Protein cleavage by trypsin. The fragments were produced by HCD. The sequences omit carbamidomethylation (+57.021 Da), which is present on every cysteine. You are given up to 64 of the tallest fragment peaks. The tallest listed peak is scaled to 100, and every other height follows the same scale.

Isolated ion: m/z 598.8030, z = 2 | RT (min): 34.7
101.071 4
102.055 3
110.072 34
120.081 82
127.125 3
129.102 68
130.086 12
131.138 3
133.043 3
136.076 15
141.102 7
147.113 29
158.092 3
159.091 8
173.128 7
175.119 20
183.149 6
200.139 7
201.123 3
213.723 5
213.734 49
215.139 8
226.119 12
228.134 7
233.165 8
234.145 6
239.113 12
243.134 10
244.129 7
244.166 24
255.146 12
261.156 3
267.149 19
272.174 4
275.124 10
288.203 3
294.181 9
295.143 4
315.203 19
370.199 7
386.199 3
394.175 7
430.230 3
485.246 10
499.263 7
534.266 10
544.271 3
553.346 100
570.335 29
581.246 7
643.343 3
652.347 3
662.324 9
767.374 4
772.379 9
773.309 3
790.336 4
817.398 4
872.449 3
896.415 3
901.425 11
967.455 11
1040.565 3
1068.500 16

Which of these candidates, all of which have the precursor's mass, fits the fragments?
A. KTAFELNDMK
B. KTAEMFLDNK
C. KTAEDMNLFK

Select C (KTAEDMNLFK). The matched b and y ions number 4 for A, 7 for B and 9 for C.

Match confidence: 0.99
Peak identities:
102.055	imm E
120.081	imm F
129.102	y(1)-H2O
130.086	y(1)-NH3
147.113	y(1)
294.181	y(2)
430.230	b(4)
652.347	y(5)
767.374	y(6)
773.309	b(7)-NH3
790.336	b(7)
896.415	y(7)
967.455	y(8)
1068.500	y(9)